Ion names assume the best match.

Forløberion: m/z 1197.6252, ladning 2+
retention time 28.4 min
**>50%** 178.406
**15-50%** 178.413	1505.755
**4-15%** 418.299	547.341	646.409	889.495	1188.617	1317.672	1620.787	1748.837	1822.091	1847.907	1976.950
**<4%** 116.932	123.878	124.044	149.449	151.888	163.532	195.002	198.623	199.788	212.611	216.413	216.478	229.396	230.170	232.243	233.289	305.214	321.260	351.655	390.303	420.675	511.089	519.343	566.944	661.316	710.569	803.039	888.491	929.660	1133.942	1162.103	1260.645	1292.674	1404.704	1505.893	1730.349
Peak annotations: y(7) = 661.316; y(13) = 1260.645; y(14) = 1317.672; y(15) = 1404.704; y(16) = 1505.755; y(17) = 1620.787; y(18) = 1748.837; y(19) = 1847.907; y(20) = 1976.950; b(1) = 418.299; b(2) = 547.341; b(3) = 646.409; b(5) = 889.495; b(10) = 1292.674; a(1) = 390.303; a(2) = 519.343; precursor-H2O++ = 1188.617; cleaved tag = 305.214
Possible peptides:
* [TMTpro]-IEVQDTSGGTTALRPSASTQA (99%)
Modified residues: a TMTpro tag on the N-terminus; Formula: C93[13C]7H169N27[15N]2O38; Monoisotopic mass: 2393.2359 Da; Intensity explained: 37%; Backbone bonds with an ion: 10 of 20; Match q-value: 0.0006; Species: Homo sapiens; Neutral mass: 2393.236 Da; Termini: one end was not made by the enzyme

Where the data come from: The sample was prepared from Homo sapiens. Experimental condition: strain: HCT116; material: cell lysate; extract: soluble fraction after 48-58 °C heat gradient; multiplexed treatments: water control, O-acetyl-ADP-ribose, ADP-ribose, nicotinamide, NAD, AMP (1 mM each). Protease: trypsin. The instrument in this experiment was Orbitrap Fusion Lumos; ions were fragmented by HCD.